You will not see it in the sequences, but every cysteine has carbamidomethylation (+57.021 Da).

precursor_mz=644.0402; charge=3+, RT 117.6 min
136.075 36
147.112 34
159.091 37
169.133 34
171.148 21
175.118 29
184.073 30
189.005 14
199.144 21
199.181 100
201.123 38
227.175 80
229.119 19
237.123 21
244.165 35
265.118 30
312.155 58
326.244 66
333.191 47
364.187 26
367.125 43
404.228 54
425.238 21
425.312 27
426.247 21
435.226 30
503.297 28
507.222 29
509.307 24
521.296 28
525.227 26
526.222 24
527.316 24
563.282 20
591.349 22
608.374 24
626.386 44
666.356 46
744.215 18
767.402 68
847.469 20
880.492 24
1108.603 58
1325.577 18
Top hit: LLVVSNPVDILTYVAWK (confidence 50%); LIVVSNPVDILTYVAWK (confidence 50%)
Leucine and isoleucine cannot be told apart here.
Neutral mass: 1929.099 Da
Peak assignments (best match): 147.11 [y1] | 333.19 [y2] | 404.23 [y3] | 503.30 [y4] | 666.36 [y5] | 767.40 [y6] | 880.49 [y7] | 1108.60 [y9] | 227.18 [b2] | 326.24 [b3] | 425.31 [b4] | 626.39 [b6] | 608.37 [b6-18] | 199.18 [a2] | 171.15 [internal-VV-28] | 199.14 [internal-VV] | 201.12 [internal-DI-28] | 229.12 [internal-DI] | 237.12 [internal-TY-28] | 265.12 [internal-TY] | 312.16 [internal-PVD] | 364.19 [internal-TYV] | 425.24 [internal-PVDI] | 435.23 [internal-TYVA] | 136.08 [imm Y] | 159.09 [imm W]

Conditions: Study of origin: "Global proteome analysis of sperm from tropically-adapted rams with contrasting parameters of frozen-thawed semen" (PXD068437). Origin (species): Ovis aries. The sample: strain: hair sheep. Enzymatic digestion was performed using trypsin. MS instrument: Q Exactive Plus.